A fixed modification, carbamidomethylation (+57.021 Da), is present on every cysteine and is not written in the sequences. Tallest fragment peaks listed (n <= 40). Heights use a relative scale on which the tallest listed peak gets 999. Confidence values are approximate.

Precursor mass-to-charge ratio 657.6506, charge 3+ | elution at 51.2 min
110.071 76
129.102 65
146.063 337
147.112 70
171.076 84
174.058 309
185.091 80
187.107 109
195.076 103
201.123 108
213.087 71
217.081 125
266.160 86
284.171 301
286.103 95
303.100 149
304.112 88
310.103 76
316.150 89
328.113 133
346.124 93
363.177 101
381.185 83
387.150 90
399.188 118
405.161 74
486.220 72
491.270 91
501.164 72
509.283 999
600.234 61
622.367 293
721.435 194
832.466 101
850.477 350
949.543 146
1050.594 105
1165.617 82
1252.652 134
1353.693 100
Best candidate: [Acetyl]-METDVTSDTVEVLPQHK
Confidence: 0.99
Monoisotopic mass: 1969.9303 Da
Intensity explained: 85%
Bond coverage: 13 of 16
Source protein: Acyl-CoA dehydrogenase family member 11 (Acad11, Q80XL6)
Protein positions: 1-17
Organism: Mus musculus
Assignments:
110.071 76 imm(H)
129.102 65 y_1-H2O
146.063 337 a_1
147.112 70 y_1
171.076 84 ?
174.058 309 b_1
185.091 80 ?
187.107 109 ?
195.076 103 ?
201.123 108 internal VT
213.087 71 ?
217.081 125 internal TD
266.160 86 y_2-H2O
284.171 301 y_2
286.103 95 internal TSD-H2O
303.100 149 b_2
304.112 88 internal TSD
310.103 76 ?
316.150 89 internal TDV
328.113 133 internal ETD-H2O
346.124 93 internal ETD
363.177 101 internal PQH
381.185 83 ?
387.150 90 ?
399.188 118 ?
405.161 74 internal TSDT
486.220 72 ?
491.270 91 y_4-H2O
501.164 72 b_4-H2O
509.283 999 y_4
600.234 61 b_5-H2O
622.367 293 y_5
721.435 194 y_6
832.466 101 y_7-H2O
850.477 350 y_7
949.543 146 y_8
1050.594 105 y_9
1165.617 82 y_10
1252.652 134 y_11
1353.693 100 y_12

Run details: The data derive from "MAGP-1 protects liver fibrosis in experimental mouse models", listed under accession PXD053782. The sample comes from Mus musculus. The sample: material: liver extracellular matrix scaffold; genotype: wild type (Mfap2+/+ littermate); treatment: carbon tetrachloride (CCl4) injection; time: 8 weeks of CCl4; extract: decellularized insoluble matrix, in-solution digest. Cleavage enzyme: trypsin. Instrument = LTQ Orbitrap Elite; fragmentation = HCD.